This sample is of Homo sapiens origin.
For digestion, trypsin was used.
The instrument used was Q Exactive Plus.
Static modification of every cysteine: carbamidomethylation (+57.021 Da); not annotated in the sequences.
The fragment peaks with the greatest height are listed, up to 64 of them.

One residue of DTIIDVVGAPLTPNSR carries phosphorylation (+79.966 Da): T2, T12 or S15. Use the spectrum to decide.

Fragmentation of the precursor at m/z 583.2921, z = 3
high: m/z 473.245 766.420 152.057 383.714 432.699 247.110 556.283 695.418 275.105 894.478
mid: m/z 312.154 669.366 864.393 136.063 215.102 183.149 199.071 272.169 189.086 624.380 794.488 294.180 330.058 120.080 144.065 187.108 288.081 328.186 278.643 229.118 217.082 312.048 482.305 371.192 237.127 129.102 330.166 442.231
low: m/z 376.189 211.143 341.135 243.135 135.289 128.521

Localized to T12: DTIIDVVGAPLT[Phospho]PNSR. When tested against y4++ at 237.127, y3+ at 376.189 and y4+ at 473.245, the placement at T12 holds and the placement at S15 does not. ion(s): b2+ at 217.082, y7++ at 432.699 and y7+ at 864.393 | fits: T12 | does not fit: T2.

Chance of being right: 99%
Ions assigned:
  473.25 y4+
  766.42 y7-H3PO4+
  383.71 y7-H3PO4++
  432.70 y7++
  556.28 y5-H3PO4+
  894.48 y9-H3PO4+
  312.15 b3-H2O+
  669.37 y6-H3PO4+
  864.39 y7+
  215.10 internal-DV
  183.15 internal-PL-CO
  199.07 b2-H2O+
  189.09 a2+
  187.11 internal-DV-CO
  328.19 internal-IDV
  278.64 y5-H3PO4++
  229.12 internal-ID
  217.08 b2+
  371.19 internal-DVVG
  237.13 y4++
  330.17 b3+
  376.19 y3+
  211.14 internal-PL